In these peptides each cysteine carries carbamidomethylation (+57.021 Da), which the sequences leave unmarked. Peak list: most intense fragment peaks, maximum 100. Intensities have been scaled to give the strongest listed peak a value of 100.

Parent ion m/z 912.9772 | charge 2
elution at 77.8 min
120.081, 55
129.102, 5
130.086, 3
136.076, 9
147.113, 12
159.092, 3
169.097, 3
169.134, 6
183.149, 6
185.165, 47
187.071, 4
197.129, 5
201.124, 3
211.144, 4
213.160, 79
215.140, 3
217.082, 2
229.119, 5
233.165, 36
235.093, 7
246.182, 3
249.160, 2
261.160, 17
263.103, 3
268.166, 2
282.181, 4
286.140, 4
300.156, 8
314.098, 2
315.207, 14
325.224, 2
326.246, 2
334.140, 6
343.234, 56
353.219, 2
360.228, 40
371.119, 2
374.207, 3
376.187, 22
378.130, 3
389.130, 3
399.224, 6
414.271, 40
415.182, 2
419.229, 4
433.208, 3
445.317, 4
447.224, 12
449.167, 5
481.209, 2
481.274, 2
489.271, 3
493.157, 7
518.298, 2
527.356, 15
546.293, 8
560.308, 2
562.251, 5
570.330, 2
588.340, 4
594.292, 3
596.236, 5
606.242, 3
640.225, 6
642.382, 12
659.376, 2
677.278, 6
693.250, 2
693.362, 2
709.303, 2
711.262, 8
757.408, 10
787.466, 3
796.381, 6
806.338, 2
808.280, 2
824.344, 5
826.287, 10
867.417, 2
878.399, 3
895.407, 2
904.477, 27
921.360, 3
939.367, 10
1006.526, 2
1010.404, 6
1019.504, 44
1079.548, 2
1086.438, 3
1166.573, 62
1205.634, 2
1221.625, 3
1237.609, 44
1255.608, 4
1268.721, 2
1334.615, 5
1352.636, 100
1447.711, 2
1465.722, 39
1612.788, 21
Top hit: VLFIDAFN(+0.98)FEDVAPVK
Conf.: 0.95
Theoretical neutral mass: 1823.9346 Da
Intensity explained: 77%
Cleavages seen: 12 of 15
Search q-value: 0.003
Order not fixed by the main ion series: V1-L2, E10-V12
Peak assignments: 147.113 (y1+ +K), 246.182 (y2+ +V), 343.234 (y3+ +P), 414.271 (y4+ +A), 757.408 (y7+ +EDV), 904.477 (y8+ +F), 1019.504 (y9+ +N(+0.98)), 1166.573 (y10+ +F), 1237.609 (y11+ +A), 1352.636 (y12+ +D), 1465.722 (y13+ +I), 1612.788 (y14+ +F), 213.160 (b2+ +VL), 360.228 (b3+ +F), 588.340 (b5+ +ID), 659.376 (b6+ +A), 129.102 (y1-H2O+), 130.086 (y1-NH3+), 325.224 (y3-H2O+), 1334.615 (y12-H2O+), 1447.711 (y13-H2O+), 570.330 (b5-H2O+), 185.165 (a2+), 169.097 (int AP), 169.134 (int PV-CO), 187.071 (int DA), 197.129 (int PV), 201.124 (int ID-CO), 229.119 (int ID), 233.165 (int LF-CO), 261.160 (int LF), 263.103 (int FN(+0.98)), 268.166 (int VAP), 286.140 (int DVA), 300.156 (int IDA), 334.140 (int DAF), 376.187 (int FID), 415.182 (int EDVA), 447.224 (int FIDA), 449.167 (int DAFN(+0.98)), 481.209 (int AFN(+0.98)F), 489.271 (int LFID), 120.081 (imm. F)

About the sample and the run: Protease for the digest: trypsin. The data come from Orbitrap Exploris 480.